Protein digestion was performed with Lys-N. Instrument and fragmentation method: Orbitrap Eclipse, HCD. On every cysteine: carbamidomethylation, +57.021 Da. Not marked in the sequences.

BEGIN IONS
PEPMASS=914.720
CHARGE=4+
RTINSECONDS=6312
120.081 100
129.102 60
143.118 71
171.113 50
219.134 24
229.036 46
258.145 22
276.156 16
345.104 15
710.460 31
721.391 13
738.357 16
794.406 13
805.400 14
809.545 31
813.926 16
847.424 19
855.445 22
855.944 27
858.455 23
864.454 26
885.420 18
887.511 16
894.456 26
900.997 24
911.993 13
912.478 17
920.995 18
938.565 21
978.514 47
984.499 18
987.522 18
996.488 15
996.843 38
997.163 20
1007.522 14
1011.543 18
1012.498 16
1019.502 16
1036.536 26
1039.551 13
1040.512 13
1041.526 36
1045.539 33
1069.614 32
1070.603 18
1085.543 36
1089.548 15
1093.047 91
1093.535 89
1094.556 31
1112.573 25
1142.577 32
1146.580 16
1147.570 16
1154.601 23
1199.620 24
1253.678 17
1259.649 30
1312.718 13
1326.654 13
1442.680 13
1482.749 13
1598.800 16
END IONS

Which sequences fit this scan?
KLQLNIVEMKDENATLDGGDVLFTGREFFVGLS, 99%

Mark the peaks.
120.081 = imm F | 1093.047 = b20^2 | 143.118 = internal GL-CO | 171.113 = internal GL | 978.514 = b17^2 | 1045.539 = b28^3 | 1069.614 = b9 | 1142.577 = b21^2 | 1094.556 = b29^3 | 710.460 = b6 | 1259.649 = y11 | 855.944 = b15-NH3^2 | 864.454 = b15^2 | 1112.573 = y10 | 219.134 = y2 | 855.445 = b15-H2O^2 | 258.145 = y3-H2O | 938.565 = b8 | 1011.543 = y9 | 920.995 = b16^2 | 912.478 = b16-NH3^2 | 276.156 = y3 | 813.926 = b14^2 | 1146.580 = b31^3 | 345.104 = internal DGGD | 721.391 = b12^2 | 1312.718 = b11 | 911.993 = b16-H2O^2

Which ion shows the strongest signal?
The signal at m/z 120.081 is annotated imm F: the immonium ion of phenylalanine.

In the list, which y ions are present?
y2, y3, y9, y10 and y11.

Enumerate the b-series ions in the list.
b6, b8, b9, b11, b12, b14, b15, b16, b17, b20, b21, b28, b29 and b31.